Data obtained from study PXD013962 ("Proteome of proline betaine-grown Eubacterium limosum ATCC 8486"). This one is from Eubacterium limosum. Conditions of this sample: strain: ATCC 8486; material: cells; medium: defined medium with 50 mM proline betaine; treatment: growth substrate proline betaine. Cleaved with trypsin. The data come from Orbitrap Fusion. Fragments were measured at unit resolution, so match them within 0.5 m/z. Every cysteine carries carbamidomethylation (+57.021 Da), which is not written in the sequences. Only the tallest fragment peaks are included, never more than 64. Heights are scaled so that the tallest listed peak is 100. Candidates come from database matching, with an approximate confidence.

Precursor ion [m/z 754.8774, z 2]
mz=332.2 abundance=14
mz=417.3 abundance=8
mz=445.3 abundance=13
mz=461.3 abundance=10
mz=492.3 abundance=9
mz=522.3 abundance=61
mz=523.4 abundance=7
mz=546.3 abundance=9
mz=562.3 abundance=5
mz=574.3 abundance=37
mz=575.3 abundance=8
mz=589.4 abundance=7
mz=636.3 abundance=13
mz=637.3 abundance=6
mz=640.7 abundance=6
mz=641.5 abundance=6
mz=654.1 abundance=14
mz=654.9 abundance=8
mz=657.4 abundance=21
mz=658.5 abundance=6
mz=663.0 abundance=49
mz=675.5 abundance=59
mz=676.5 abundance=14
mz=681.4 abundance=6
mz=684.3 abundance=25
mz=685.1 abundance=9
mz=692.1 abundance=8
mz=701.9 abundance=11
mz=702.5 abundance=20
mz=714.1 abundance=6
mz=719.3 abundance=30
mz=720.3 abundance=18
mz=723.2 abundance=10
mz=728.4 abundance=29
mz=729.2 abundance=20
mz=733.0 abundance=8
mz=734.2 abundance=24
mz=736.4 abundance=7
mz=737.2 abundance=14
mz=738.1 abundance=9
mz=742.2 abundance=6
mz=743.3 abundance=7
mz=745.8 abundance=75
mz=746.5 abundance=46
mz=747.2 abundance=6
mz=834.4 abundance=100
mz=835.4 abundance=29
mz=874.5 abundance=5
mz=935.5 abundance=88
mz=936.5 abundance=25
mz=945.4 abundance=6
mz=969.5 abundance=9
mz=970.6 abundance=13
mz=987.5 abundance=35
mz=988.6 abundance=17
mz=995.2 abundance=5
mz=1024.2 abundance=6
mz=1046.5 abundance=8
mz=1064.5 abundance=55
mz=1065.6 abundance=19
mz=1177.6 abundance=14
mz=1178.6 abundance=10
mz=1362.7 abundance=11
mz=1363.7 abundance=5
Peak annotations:
  522.3 y4
  636.3 y5 +N
  737.2 y6 +T
  834.4 y7 +P
  935.5 y8 +T
  1064.5 y9 +E
  1177.6 y10 +I
  589.4 y10²⁺
  663.0 y11²⁺ +F
  332.2 b3 +AIF
  445.3 b4 +I
  574.3 b5 +E
  675.5 b6 +T
  987.5 b9 +PTN
  1362.7 b12 +PM[+15.9949]M
  1046.5 y9-H2O
  657.4 b6-H2O
  969.5 b9-H2O
  970.6 b9-NH3
  417.3 a4
  546.3 a5
  719.3 y6-H2O or y12²⁺
  745.8 p-H2O²⁺
  523.4 y4 iso1
  575.3 b5 iso1
  637.3 y5 iso1
  658.5 b6-H2O iso1
  676.5 b6 iso1
  835.4 y7 iso1
  936.5 y8 iso1
  988.6 b9 iso1
  1065.6 y9 iso1
  1178.6 y10 iso1
  1363.7 b12 iso1
Interpretation: AIFIETPTNPM[+15.9949]MK
Chance of being right: 50%
Other contenders: AIFIETPTNPMM[+15.9949]K (prob. 45%)
The site of the modification is ambiguous.
Precursor neutral mass: 1507.740 Da